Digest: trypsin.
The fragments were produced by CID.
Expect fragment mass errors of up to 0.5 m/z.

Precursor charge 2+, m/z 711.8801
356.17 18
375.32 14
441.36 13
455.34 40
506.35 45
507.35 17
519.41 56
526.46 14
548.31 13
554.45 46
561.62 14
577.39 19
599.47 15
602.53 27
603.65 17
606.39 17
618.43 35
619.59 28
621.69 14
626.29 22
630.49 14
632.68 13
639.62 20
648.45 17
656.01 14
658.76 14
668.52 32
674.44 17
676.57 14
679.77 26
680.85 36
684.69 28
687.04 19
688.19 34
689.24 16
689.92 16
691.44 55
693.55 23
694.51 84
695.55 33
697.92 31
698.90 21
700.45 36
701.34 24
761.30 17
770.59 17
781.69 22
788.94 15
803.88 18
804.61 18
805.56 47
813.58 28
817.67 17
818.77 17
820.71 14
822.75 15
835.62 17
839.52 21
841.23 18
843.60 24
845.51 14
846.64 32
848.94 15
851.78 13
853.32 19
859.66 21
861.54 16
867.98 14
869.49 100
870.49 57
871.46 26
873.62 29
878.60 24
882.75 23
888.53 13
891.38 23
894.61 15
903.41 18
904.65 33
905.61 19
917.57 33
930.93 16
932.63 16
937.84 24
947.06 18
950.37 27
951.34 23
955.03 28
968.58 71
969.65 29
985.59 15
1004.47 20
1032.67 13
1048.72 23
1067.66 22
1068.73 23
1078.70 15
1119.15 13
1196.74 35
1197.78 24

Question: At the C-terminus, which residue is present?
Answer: It is lysine (K).

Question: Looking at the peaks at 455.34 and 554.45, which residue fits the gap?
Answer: The observed gap, 99.11, agrees with the residue mass of valine (V), 99.07.

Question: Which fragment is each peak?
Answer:
* 375.32 = y(3)
* 506.35 = y(4)
* 577.39 = y(5)
* 869.49 = y(7)
* 968.58 = y(8)
* 1067.66 = y(9)
* 1196.74 = y(10)
* 455.34 = b(4)
* 554.45 = b(5)
* 846.64 = b(7)
* 917.57 = b(8)
* 526.46 = a(5)
* 507.35 = y(4) isotope
* 870.49 = y(7) isotope
* 969.65 = y(8) isotope
* 1197.78 = y(10) isotope

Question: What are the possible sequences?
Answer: ILEVVYEAMVEK - very high, 99%

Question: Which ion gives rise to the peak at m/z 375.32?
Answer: You are looking at y(3) at m/z 375.32, which corresponds to the last 3 residues (VEK), charge 1+.

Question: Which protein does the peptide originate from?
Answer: UPF0297 protein SAMN02745229_02078 (SAMN02745229_02078, A0A1M5Z8Z2, Butyrivibrio fibrisolvens), residues 24 to 35.

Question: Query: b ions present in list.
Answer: b4, b5, b7 and b8.